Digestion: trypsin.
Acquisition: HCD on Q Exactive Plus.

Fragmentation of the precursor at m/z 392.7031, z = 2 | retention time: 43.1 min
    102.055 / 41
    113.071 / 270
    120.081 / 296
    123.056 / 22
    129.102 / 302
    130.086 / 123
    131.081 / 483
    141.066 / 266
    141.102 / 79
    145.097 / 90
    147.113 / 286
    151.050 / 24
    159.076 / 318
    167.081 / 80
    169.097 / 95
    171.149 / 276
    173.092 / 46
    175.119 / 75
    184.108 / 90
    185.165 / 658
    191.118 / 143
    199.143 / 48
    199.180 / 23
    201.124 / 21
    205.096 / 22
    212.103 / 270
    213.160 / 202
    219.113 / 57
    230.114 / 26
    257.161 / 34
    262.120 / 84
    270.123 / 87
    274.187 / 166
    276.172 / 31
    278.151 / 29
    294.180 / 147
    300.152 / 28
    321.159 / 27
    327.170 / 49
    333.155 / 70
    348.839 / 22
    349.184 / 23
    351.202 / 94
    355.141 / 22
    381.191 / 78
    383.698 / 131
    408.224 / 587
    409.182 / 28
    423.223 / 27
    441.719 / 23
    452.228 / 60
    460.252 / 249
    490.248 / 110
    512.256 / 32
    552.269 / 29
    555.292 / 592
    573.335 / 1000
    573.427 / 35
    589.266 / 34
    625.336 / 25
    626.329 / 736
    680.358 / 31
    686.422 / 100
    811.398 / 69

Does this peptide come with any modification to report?
The answer is no.

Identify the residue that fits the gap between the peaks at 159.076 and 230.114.
Gap of 71.038 observed, consistent with residue mass 71.037 for alanine (A).

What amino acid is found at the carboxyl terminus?
K, lysine.

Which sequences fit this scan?
GTAFGGFK
Confidence in the match: near certain

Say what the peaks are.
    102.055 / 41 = ?
    113.071 / 270 = ?
    120.081 / 296 = imm. F
    123.056 / 22 = ?
    129.102 / 302 = y1-H2O+
    130.086 / 123 = y1-NH3+
    131.081 / 483 = a2+
    141.066 / 266 = b2-H2O+
    141.102 / 79 = ?
    145.097 / 90 = internal-TA-CO
    147.113 / 286 = y1+
    151.050 / 24 = ?
    159.076 / 318 = b2+
    167.081 / 80 = ?
    169.097 / 95 = ?
    171.149 / 276 = ?
    173.092 / 46 = internal-TA
    175.119 / 75 = ?
    184.108 / 90 = ?
    185.165 / 658 = ?
    191.118 / 143 = internal-AF-CO
    199.143 / 48 = ?
    199.180 / 23 = ?
    201.124 / 21 = ?
    205.096 / 22 = internal-FG
    212.103 / 270 = b3-H2O+
    213.160 / 202 = ?
    219.113 / 57 = internal-AF
    230.114 / 26 = b3+
    257.161 / 34 = ?
    262.120 / 84 = internal-FGG
    270.123 / 87 = ?
    274.187 / 166 = ?
    276.172 / 31 = y2-H2O+
    278.151 / 29 = y5++
    294.180 / 147 = y2+
    300.152 / 28 = ?
    321.159 / 27 = ?
    327.170 / 49 = ?
    333.155 / 70 = internal-AFGG
    348.839 / 22 = ?
    349.184 / 23 = ?
    351.202 / 94 = y3+
    355.141 / 22 = ?
    381.191 / 78 = ?
    383.698 / 131 = p-H2O++
    408.224 / 587 = y4+
    409.182 / 28 = ?
    423.223 / 27 = ?
    441.719 / 23 = ?
    452.228 / 60 = ?
    460.252 / 249 = ?
    490.248 / 110 = ?
    512.256 / 32 = ?
    552.269 / 29 = ?
    555.292 / 592 = y5+
    573.335 / 1000 = ?
    573.427 / 35 = ?
    589.266 / 34 = ?
    625.336 / 25 = ?
    626.329 / 736 = y6+
    680.358 / 31 = ?
    686.422 / 100 = ?
    811.398 / 69 = ?

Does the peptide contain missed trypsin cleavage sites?
No, none.

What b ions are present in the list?
b2 and b3.

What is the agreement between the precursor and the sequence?
Calc. m/z 392.7030, error +0.1 ppm.

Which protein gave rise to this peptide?
S-(hydroxymethyl)glutathione dehydrogenase (AXG93_4368s1370, A0A176VY34), residues 327 to 334 (other genes whose proteins hold it: 1).